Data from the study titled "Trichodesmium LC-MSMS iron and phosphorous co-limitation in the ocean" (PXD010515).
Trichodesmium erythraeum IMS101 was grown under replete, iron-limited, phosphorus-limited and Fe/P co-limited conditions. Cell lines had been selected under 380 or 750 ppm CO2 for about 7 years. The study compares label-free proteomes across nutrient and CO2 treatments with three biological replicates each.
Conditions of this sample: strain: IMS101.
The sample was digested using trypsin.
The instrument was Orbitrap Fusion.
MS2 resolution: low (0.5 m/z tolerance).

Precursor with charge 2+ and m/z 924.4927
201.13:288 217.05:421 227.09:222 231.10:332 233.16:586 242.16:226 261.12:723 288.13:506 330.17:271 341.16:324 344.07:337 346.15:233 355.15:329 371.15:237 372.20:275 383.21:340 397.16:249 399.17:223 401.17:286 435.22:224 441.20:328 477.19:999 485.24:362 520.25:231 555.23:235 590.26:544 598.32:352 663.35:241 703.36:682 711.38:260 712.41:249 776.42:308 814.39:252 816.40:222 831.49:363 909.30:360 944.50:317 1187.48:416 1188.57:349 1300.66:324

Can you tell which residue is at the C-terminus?
K, that is, lysine.

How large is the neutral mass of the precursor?
(m/z − 1.00728) × 2 = 1846.971 Da.

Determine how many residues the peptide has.
Residue count: 16.

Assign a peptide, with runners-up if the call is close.
LFSEALNELQLLSENK
Certainty: 99%

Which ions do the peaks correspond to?
ion	m/z
a2	233.16
y2 or b2	261.12
b3-18	330.17
y3-18	372.20
y4 or b4	477.19
a5	520.25
y5	590.26
y6	703.36
y7-17	814.39
y7	831.49
y8	944.50
y10	1187.48
y10 iso1	1188.57
y11	1300.66